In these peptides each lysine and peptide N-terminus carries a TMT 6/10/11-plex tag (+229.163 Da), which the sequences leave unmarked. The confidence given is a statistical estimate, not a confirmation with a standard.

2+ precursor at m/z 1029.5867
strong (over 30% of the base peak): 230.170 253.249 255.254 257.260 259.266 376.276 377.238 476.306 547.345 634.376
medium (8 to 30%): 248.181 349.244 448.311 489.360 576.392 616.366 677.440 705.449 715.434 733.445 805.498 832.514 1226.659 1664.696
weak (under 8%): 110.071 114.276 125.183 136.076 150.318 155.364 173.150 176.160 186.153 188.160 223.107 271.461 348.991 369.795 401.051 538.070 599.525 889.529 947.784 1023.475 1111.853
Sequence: FVASVVGNSYQTSIK, probability 99%
Mods: only the fixed ones; Elemental formula: C88[13C]8H154N20[15N]2O27; Intensity explained: 56%; Bond coverage: 12 of 14; Protein: Thioredoxin-like fold domain-containing protein (KIW84_072061, A0A9D4VMF1); Location: 148-162; Taxon: Pisum sativum; Observed mass: 2057.159 Da; Order not fixed by the main ion series: N8-Y10
Ions assigned: intact tag 230.170; b1 377.238; b4 634.376; b3 547.345; y1 376.276; b2 476.306; b5 733.445; a1 349.244; a2 448.311; y4 677.440; y3 576.392; b6 832.514; b5-H2O 715.434; y2 489.360; b4-H2O 616.366; a5 705.449; y5 805.498; y9 1226.659; b7 889.529; imm(Y) 136.076

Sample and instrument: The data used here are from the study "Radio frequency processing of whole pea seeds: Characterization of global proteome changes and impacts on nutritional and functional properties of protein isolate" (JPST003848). Sample: Lathyrus oleraceus subsp. oleraceus. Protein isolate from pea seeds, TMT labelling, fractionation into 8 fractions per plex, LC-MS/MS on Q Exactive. Experimental condition: material: seed protein isolate. The digestion used trypsin. Acquisition instrument: Q Exactive.